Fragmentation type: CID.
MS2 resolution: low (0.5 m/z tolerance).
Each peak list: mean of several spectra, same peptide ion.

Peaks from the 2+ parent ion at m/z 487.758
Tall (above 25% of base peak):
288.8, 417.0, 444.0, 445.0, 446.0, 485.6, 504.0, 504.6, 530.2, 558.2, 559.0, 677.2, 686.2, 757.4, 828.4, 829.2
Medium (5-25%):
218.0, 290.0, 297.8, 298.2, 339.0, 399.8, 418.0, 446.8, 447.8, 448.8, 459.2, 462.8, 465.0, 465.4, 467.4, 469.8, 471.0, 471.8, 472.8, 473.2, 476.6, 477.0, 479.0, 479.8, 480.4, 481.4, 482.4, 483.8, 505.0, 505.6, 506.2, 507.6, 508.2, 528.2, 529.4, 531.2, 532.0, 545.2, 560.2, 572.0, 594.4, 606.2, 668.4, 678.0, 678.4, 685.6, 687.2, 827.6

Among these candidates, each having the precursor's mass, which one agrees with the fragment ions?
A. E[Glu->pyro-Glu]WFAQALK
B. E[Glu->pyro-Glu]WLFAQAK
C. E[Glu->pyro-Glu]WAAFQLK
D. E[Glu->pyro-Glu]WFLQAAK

(D)
Matched b and y ions: 7 for A, 8 for B, 5 for C and 12 for D.

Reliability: very high
Fragment matches:
417.0: y4 or a3
558.2: b4
288.8: y3
445.0: b3
530.2: y5
686.2: b5
677.2: y6
828.4: b7
297.8: b2
531.2: y5 13C
687.2: b5 13C
218.0: y2